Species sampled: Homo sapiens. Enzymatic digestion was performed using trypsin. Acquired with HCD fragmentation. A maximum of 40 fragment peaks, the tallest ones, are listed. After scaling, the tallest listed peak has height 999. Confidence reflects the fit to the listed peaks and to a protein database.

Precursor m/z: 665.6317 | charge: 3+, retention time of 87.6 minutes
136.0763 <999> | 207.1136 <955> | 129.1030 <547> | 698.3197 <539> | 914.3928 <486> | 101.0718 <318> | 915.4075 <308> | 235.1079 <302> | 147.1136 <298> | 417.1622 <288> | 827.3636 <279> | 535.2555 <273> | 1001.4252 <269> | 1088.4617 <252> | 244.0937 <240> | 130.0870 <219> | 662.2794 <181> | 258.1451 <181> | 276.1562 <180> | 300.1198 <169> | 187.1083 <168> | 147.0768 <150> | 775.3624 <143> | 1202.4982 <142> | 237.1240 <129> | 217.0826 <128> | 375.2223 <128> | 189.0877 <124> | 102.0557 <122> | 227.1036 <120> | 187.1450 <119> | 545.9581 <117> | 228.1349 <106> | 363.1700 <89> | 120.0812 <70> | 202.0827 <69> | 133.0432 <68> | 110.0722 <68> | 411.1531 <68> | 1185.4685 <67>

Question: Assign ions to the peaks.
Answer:
147.11 → y_1
276.16 → y_2
375.22 → y_3
535.26 → y_4
698.32 → y_5
827.36 → y_6
914.39 → y_7
1001.43 → y_8
1088.46 → y_9
1202.50 → y_10
235.11 → b_2
363.17 → b_3
129.10 → y_1-H2O
130.09 → y_1-NH3
258.15 → y_2-H2O
1185.47 → y_10-NH3
662.28 → b_6-H2O
775.36 → b_7-H2O
207.11 → a_2
189.09 → DT-CO internal
202.08 → NS internal
217.08 → DT internal
228.13 → LN internal
244.09 → QD internal
101.07 → immonium Q
102.06 → immonium E
133.04 → immonium C(cam)
136.08 → immonium Y

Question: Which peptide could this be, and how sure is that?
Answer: AYQDTTLNSSSEYC[Carbamidomethyl]VEK - 99%

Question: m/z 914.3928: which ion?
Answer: m/z 914.3928 is labelled y_7, which refers to the last 7 residues (SEYCVEK), charge 1+.

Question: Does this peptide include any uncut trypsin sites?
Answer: No missed sites.

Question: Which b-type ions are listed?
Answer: b2 and b3.